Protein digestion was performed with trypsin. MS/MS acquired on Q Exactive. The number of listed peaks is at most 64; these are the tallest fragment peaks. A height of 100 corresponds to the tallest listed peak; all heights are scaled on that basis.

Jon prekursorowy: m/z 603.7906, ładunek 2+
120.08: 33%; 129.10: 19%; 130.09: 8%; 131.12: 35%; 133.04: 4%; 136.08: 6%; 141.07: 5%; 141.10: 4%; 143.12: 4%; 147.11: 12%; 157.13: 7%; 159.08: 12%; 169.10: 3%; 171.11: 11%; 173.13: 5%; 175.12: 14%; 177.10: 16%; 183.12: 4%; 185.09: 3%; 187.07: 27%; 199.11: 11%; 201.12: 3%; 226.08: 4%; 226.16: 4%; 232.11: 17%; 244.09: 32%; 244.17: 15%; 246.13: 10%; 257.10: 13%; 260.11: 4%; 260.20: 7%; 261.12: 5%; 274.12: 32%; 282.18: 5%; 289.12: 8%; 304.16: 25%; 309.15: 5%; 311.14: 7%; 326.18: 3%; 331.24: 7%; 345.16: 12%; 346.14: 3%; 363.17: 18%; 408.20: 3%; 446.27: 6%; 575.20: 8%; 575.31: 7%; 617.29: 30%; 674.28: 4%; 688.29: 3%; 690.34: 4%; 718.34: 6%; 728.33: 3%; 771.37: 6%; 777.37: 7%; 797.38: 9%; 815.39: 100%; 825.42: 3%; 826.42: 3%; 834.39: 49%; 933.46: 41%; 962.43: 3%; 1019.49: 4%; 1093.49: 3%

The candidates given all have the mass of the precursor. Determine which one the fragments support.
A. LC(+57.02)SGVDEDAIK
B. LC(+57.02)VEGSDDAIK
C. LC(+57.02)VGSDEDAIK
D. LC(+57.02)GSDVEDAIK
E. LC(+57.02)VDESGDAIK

The answer is C.

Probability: 99%
Interpreted peaks: 129.10 y(1)-H2O | 130.09 y(1)-NH3 | 133.04 imm C(cam) | 147.11 y(1) | 246.13 a(2) | 260.20 y(2) | 274.12 b(2) | 331.24 y(3) | 446.27 y(4) | 575.31 y(5) | 690.34 y(6) | 777.37 y(7) | 834.39 y(8) | 933.46 y(9) | 1093.49 y(10)